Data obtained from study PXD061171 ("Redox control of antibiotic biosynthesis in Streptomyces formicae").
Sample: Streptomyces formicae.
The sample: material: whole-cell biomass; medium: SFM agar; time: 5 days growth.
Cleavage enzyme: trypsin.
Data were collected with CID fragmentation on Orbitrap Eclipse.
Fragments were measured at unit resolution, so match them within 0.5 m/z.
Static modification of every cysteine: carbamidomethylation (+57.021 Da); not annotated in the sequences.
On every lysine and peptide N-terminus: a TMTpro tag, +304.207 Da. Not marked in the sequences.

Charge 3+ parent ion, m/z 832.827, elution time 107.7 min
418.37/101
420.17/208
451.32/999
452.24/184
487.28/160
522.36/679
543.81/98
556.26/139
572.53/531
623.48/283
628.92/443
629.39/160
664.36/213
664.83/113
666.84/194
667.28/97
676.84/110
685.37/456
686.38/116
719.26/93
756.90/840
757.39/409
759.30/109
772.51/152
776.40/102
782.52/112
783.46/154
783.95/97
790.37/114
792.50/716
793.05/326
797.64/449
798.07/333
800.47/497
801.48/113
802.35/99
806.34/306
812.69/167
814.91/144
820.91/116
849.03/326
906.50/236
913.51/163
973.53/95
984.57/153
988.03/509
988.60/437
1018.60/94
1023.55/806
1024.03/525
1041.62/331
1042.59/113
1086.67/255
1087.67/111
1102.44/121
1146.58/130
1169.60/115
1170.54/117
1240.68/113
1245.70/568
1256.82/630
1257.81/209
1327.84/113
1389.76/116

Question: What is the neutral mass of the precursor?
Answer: 2495.459 Da = 3 × (m/z − 1.00728).

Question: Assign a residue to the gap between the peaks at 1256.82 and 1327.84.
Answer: The observed gap, 71.02, agrees with the residue mass of alanine (A), 71.04.

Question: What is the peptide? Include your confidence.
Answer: ITIAAQALGIAQGALDYAK [0.99]

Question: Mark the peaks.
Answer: 418.37 [b1] | 451.32 [y1] | 452.24 [y1 M+1] | 522.36 [y2] | 572.53 [b9^2+] | 628.92 [b10^2+] | 664.36 [b11^2+] | 685.37 [y3] | 686.38 [y3 M+1] | 756.90 [b13^2+] | 783.46 [y4-NH3 or b14-H2O^2+] | 792.50 [b14^2+] | 798.07 [y13^2+] | 800.47 [y4] | 801.48 [y4 M+1] | 849.03 [b15^2+] | 906.50 [b16^2+] | 913.51 [y5] | 973.53 [b7] | 984.57 [y6] | 988.03 [b17^2+] | 1023.55 [b18^2+] | 1041.62 [y7] | 1042.59 [y7 M+1] | 1086.67 [b8] | 1087.67 [b8 M+1] | 1169.60 [y8] | 1240.68 [y9] | 1256.82 [b10] | 1257.81 [b10 M+1] | 1327.84 [b11]

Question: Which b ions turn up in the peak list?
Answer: b1, b7, b8, b9, b10, b11, b13, b14, b15, b16, b17 and b18.

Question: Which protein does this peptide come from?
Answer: Acyl-CoA dehydrogenase (J4032_32300, A0ABY3WVY7), residues 250 to 268 (other genes whose proteins hold it: 1).

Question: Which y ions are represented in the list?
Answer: y1, y2, y3, y4, y5, y6, y7, y8, y9 and y13.

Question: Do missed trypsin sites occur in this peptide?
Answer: No site was missed.